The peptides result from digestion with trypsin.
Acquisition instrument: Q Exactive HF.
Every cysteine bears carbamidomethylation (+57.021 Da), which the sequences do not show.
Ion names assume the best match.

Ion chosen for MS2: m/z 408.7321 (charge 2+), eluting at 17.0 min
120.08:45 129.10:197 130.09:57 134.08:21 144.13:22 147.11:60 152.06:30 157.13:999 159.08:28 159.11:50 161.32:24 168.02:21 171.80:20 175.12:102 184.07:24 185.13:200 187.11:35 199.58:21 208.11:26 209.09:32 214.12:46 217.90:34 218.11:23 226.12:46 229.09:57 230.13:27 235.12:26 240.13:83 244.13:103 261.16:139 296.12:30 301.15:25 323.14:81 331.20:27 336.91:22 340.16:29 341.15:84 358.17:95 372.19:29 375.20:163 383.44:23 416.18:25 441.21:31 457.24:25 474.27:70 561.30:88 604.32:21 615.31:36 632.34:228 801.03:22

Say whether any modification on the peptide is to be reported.
The answer is no.

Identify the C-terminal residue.
Lysine (K).

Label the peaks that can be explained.
147.11 is y_1 +K | 261.16 is y_2 +N | 375.20 is y_3 +N | 474.27 is y_4 +V | 561.30 is y_5 +S | 632.34 is y_6 +A | 185.13 is b_2 +AI | 129.10 is y_1-H2O | 130.09 is y_1-NH3 | 244.13 is y_2-NH3 | 358.17 is y_3-NH3 | 457.24 is y_4-NH3 | 615.31 is y_6-NH3 | 157.13 is a_2 | 159.08 is int(AS) | 159.11 is int(SV-CO) | 187.11 is int(SV) | 214.12 is int(VN) | 229.09 is int(NN) | 301.15 is int(SVN) | 372.19 is int(ASVN)

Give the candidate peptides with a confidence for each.
AIASVNNK (prob. 0.99)

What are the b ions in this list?
b2.